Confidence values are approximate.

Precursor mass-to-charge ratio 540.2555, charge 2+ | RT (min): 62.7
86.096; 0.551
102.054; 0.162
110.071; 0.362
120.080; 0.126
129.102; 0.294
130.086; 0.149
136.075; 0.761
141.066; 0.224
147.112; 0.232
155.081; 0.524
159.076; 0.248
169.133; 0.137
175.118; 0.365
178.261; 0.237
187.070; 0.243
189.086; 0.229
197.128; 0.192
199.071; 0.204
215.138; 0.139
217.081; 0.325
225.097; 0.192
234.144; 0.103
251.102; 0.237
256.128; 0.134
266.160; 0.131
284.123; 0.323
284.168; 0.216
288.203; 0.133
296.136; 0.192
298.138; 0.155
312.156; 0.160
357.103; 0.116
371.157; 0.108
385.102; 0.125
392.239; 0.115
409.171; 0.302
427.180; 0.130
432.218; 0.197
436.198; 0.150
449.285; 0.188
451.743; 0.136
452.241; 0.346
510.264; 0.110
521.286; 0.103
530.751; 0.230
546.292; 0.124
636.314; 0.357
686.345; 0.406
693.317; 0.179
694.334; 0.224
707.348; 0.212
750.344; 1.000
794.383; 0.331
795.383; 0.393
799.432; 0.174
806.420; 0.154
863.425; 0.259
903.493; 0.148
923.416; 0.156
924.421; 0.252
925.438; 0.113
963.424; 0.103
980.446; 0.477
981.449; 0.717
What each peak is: y1 +R 175.118, y2 +I 288.203, y4 +EE 546.292, y5 +M[Oxidation] 693.317, y6 +G 750.344, y7 +L 863.425, y7^2 432.218, b2 +DT 217.081, y6-CH4SO 686.345, y7-CH4SO 799.432, b2-H2O 199.071, b3-H2O 312.156, a2 189.086, imm. L/I 86.096, imm. E 102.054
Putative IDs:
  DTLGM[Oxidation]EEIR, probability 99%
Elemental formula: C43H74N12O18S
Error: -0.0 ppm
Matched intensity: 28%
Bond coverage: 6 of 8
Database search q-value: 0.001
Measured neutral mass: 1078.496 Da

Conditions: The sample: organism: Saccharomyces cerevisiae. Proteolysis was carried out with trypsin. Fragmentation used: HCD.